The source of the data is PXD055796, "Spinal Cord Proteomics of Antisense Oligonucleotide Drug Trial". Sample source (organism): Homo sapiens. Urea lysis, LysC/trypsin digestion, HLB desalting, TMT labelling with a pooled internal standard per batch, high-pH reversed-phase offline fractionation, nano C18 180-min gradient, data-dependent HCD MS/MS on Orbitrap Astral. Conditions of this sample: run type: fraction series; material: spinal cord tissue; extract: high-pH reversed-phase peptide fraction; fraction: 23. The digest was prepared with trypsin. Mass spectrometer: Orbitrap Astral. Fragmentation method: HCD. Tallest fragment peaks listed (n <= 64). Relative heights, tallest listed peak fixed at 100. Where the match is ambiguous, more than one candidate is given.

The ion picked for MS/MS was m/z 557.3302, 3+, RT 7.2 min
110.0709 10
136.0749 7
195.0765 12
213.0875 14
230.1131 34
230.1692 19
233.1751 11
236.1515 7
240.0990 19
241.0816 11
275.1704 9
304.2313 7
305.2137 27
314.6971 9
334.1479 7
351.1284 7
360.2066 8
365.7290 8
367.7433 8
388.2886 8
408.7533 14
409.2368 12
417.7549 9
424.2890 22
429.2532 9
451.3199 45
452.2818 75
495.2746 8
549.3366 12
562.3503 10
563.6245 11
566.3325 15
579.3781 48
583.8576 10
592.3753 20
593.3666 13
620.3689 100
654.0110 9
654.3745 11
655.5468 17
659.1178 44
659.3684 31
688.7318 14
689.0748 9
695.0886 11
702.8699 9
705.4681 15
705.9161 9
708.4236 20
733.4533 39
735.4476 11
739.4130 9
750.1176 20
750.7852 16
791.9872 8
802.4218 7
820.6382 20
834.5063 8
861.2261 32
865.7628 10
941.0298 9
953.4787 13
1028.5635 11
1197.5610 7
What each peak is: 451.3199 y1 +K[+304.2071], 579.3781 y2 +Q, 708.4236 y3 +E, 452.2818 b1 +[+304.2071]-F, 549.3366 b2 +P, 620.3689 b3 +A, 733.4533 b4 +L, 834.5063 b5 +T, 562.3503 y2-NH3, 424.2890 a1, 592.3753 a3, 305.2137 tag ion
Best match: [+304.2071]-FPALTQEQK[+304.2071] - 99%
Modified residues: a TMTpro tag on the N-terminus and a TMTpro tag on K9
Elemental formula: C64[13C]14H126N14[15N]4O21
Precursor mass error: -0.5 ppm
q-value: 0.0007
Protein match: Fructose-bisphosphate aldolase B (ALDOB, P05062)
Residues: 5-13
Taxon: Homo sapiens
Neutral mass: 1668.969 Da